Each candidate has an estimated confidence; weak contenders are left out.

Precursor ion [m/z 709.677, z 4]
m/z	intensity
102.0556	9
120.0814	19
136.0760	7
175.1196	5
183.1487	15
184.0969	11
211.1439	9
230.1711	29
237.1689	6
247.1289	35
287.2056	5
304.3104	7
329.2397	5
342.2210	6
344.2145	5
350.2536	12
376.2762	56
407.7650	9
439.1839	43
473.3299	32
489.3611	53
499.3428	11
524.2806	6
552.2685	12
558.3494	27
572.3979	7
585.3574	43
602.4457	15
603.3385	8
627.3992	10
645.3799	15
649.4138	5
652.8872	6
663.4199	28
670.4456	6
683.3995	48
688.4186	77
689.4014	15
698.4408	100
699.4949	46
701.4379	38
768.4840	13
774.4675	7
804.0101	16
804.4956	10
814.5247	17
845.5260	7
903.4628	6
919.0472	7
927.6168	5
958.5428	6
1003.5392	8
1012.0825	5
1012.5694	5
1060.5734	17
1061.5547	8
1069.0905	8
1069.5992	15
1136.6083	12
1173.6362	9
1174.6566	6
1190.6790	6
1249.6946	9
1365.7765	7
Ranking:
1) [TMT6plex]-NDVSLK[TMT6plex]PLPLATEEGNPLLK[TMT6plex] (near certain, 99%)
Modified residues: a TMT 6/10/11-plex tag on the N-terminus, a TMT 6/10/11-plex tag on K6 and a TMT 6/10/11-plex tag on K20 | Chemical formula: C120[13C]12H222N27[15N]3O37 | Cleavages seen: 11 of 19 | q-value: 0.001 | Observed mass: 2834.679 Da
What each peak is:
102.0556	9	imm. E
120.0814	19	n/a
136.0760	7	n/a
175.1196	5	n/a
183.1487	15	n/a
184.0969	11	n/a
211.1439	9	n/a
230.1711	29	intact tag
237.1689	6	n/a
247.1289	35	n/a
287.2056	5	n/a
304.3104	7	n/a
329.2397	5	n/a
342.2210	6	n/a
344.2145	5	b_1
350.2536	12	y_4(2+)
376.2762	56	y_1
407.7650	9	n/a
439.1839	43	n/a
473.3299	32	n/a
489.3611	53	y_2
499.3428	11	n/a
524.2806	6	n/a
552.2685	12	n/a
558.3494	27	b_6(2+)
572.3979	7	n/a
585.3574	43	n/a
602.4457	15	y_3
603.3385	8	n/a
627.3992	10	n/a
645.3799	15	n/a
649.4138	5	n/a
652.8872	6	n/a
663.4199	28	b_8(2+)
670.4456	6	n/a
683.3995	48	n/a
688.4186	77	n/a
689.4014	15	n/a
698.4408	100	n/a
699.4949	46	y_4
701.4379	38	n/a
768.4840	13	b_10(2+)
774.4675	7	n/a
804.0101	16	b_11(2+)
804.4956	10	n/a
814.5247	17	n/a
845.5260	7	b_12-18(2+)
903.4628	6	n/a
919.0472	7	b_13(2+)
927.6168	5	n/a
958.5428	6	n/a
1003.5392	8	n/a
1012.0825	5	b_15(2+)
1012.5694	5	n/a
1060.5734	17	n/a
1061.5547	8	n/a
1069.0905	8	b_16(2+)
1069.5992	15	b_16(2+) isotope
1136.6083	12	n/a
1173.6362	9	n/a
1174.6566	6	n/a
1190.6790	6	n/a
1249.6946	9	n/a
1365.7765	7	n/a

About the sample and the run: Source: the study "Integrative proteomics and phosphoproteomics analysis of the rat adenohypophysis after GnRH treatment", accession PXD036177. This one is from Rattus norvegicus. Recorded for this sample: material: adenohypophysis; multiplexed conditions: negative control and GnRH (gonadorelin) treated. The proteins underwent trypsin digestion. Tandem mass spectra were obtained on Q Exactive HF by means of HCD fragmentation.